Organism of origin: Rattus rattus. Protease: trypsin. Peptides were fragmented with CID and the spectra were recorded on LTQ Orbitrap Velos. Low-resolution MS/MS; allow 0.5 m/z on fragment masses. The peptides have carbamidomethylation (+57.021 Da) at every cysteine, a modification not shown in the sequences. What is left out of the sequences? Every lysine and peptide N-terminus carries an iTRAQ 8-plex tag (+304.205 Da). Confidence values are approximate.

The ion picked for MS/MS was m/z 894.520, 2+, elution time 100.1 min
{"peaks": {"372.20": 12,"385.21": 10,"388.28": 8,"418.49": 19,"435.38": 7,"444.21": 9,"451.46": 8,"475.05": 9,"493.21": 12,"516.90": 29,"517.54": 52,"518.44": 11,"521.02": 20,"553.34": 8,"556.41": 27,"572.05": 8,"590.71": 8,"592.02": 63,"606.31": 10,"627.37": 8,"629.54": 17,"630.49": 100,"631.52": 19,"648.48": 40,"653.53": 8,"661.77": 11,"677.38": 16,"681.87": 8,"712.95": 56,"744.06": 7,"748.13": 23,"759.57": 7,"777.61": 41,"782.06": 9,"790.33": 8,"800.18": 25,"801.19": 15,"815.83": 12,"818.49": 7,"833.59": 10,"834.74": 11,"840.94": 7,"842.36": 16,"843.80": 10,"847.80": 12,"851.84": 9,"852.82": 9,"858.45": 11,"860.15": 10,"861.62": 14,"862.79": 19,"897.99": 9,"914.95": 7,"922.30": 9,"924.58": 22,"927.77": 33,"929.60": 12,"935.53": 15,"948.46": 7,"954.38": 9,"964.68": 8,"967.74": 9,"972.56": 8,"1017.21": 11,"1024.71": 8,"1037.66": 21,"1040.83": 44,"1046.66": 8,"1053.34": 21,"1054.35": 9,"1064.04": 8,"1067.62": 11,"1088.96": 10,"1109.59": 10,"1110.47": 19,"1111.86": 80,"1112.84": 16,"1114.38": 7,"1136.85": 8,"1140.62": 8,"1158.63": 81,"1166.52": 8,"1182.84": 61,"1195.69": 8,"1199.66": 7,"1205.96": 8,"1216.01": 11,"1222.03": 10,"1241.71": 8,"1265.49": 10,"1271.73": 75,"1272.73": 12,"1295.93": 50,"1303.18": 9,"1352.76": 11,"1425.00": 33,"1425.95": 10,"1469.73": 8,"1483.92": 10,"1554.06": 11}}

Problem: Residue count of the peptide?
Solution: Its length is 14 residues.

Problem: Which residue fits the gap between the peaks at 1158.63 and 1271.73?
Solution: The separation is 113.10, consistent with leucine or isoleucine (L/I) at residue mass 113.08.

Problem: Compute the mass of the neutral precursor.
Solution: 1787.025 Da, found by subtracting 1.00728 from the m/z and multiplying the difference by 2.

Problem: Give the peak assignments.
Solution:
493.21,y4
606.31,y5 +L
677.38,y6 +A
861.62,y8 +LA
1158.63,y11 +PSL
1271.73,y12 +L
418.49,b1 +L
517.54,b2 +V
630.49,b3 +L
927.77,b6 +PSL
1040.83,b7 +L
1111.86,b8 +A
1182.84,b9 +A
1295.93,b10 +L
1425.00,b11 +E
1554.06,b12 +E
1140.62,y11-H2O
1352.76,y13-H2O
518.44,b2 isotope
631.52,b3 isotope
1112.84,b8 isotope
1272.73,y12 isotope
1425.95,b11 isotope

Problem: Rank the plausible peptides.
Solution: LVLPSLLAALEEES
Estimated confidence: 99%

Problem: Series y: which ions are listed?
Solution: y4, y5, y6, y8, y11 and y12.

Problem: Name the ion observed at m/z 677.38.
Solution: m/z 677.38: y6, the last 6 residues (ALEEES), charge 1+.

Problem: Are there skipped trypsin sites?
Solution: No missed cleavages.